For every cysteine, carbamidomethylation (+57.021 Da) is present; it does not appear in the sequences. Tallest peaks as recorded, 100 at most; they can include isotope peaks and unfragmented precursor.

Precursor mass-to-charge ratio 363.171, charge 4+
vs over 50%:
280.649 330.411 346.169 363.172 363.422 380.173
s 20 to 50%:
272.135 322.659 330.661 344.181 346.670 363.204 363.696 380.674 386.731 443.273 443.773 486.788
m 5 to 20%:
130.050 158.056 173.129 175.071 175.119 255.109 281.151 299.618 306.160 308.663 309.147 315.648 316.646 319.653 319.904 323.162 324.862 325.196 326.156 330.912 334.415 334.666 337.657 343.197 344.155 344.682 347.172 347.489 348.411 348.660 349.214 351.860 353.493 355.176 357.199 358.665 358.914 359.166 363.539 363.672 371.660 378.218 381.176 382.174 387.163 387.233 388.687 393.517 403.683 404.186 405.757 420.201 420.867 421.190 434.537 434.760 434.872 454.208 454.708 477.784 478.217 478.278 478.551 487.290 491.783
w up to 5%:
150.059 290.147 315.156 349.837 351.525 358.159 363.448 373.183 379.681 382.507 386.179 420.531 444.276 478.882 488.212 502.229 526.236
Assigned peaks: y1 150.06, b2-NH3 255.11, b2 272.14, y2 306.16, b5^2 322.66, b5^2 M+1 323.16, y10^4 334.42, y10^4 M+1 334.67, y5-NH3^2 337.66, y5^2 346.17, y5^2 M+1 346.67, y5^2 M+2 347.17, y8^3 355.18, precursor-H2O^4 358.67, precursor-NH3^4 358.91, a3 359.17, precursor^4 363.17, precursor^4 M+1 363.42, precursor^4 M+2 363.67, b6-NH3^2 371.66, int DRT 373.18, b6^2 380.17, b6^2 M+1 380.67, b6^2 M+2 381.18, b9^3 382.17, b9^3 M+1 382.51, int DNR 386.18, b3 387.16, y9^3 393.52, y6^2 403.68, y3 421.19, y7^2 454.21, y7^2 M+1 454.71, int DRTD 488.21, b4-NH3 526.24
Candidates: {"DRDRTDNRDRM": 0.99}
Elemental formula: C53H92N24O22S | Calculated monoisotopic mass: 1448.6539 Da | Intensity explained: 43% | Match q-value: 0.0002 | Species: Trichoplusia ni | Measured neutral mass: 1448.655 Da | Order not fixed by the main ion series: N7-R8

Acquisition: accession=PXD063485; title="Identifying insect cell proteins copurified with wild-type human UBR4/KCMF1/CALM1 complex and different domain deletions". The sample originates from Trichoplusia ni. Experimental condition: strain: High Five cells; material: purified recombinant human UBR4/KCMF1/CALM1 complex with copurified insect proteins; extract: HisTrap affinity and size-exclusion purification. The peptides come from proteins digested with Asp-N. Spectra from Orbitrap Exploris 480, fragmentation method HCD.